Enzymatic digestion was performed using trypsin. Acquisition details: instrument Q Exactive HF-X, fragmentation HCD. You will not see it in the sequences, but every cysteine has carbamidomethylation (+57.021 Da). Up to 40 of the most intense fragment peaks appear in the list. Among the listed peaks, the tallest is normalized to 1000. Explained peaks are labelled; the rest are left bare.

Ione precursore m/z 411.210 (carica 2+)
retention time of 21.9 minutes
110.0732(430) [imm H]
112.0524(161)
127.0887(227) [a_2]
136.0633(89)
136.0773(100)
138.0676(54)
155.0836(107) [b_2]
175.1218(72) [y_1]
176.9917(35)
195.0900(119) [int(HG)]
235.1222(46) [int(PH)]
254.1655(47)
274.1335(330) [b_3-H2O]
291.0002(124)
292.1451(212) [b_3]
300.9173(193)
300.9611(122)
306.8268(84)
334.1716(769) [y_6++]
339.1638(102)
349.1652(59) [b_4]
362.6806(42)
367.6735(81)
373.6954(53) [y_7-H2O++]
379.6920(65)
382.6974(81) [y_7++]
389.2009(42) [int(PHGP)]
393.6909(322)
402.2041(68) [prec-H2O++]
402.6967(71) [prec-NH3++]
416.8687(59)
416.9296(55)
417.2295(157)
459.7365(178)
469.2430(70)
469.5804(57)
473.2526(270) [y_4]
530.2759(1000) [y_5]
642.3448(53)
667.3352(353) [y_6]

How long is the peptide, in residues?
Length: 8 residues.

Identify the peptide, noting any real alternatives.
GPHGPNSR [0.99]

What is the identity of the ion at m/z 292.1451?
m/z 292.1451: b_3, the first 3 residues (GPH), charge 1+.

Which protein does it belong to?
Small ribosomal subunit protein uS4 (rpsD, A0AAW8R8L7, Carnobacterium divergens), residues 34 to 41 (not unique: other genes encoding it, 1).